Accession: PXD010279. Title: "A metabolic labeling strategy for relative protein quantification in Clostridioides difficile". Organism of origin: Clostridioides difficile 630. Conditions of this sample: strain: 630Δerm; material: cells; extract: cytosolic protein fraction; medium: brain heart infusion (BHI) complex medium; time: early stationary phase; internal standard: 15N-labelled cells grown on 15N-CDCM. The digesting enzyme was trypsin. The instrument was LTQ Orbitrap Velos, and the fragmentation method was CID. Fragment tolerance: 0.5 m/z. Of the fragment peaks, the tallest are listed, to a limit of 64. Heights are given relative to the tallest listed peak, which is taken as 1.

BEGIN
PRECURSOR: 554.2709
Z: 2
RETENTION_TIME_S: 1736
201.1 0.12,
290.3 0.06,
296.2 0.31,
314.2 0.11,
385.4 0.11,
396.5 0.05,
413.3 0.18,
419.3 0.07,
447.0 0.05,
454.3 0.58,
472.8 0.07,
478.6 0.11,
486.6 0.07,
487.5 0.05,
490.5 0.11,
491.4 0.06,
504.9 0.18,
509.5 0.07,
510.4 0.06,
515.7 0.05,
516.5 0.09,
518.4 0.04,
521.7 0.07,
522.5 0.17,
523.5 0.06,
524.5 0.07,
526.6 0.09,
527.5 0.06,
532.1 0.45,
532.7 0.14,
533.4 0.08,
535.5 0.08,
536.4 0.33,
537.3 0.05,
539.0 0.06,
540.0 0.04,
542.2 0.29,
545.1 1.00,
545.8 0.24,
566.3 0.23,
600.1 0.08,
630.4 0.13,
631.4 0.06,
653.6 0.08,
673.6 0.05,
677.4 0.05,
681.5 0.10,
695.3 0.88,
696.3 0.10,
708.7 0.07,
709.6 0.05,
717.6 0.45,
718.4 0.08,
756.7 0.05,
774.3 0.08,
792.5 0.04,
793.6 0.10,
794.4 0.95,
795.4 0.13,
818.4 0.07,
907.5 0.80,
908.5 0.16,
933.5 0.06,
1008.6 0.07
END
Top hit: VTIVEM(ox)EDR
Confidence in the match: 99%
Mods: oxidation on M6
Theoretical neutral mass: 1106.5278 Da
Precursor mass error: -0.5 ppm
Explained intensity: 61%
Protein match: Dihydrolipoyl dehydrogenase (acoL, Q18CC1)
Species: Clostridioides difficile
Observed mass: 1106.527 Da
Order not fixed by the main ion series: none
Assigned peaks:
  201.1 b2
  290.3 y2
  296.2 b3-H2O
  314.2 b3
  385.4 a4
  413.3 b4
  419.3 y3
  454.3 y7(2+)
  504.9 y8(2+)
  524.5 b5-H2O
  542.2 b5
  545.1 precursor-H2O(2+)
  566.3 y4
  677.4 y5-H2O
  695.3 y5
  696.3 y5 isotope
  794.4 y6
  795.4 y6 isotope
  818.4 b7
  907.5 y7
  908.5 y7 isotope
  933.5 b8
  1008.6 y8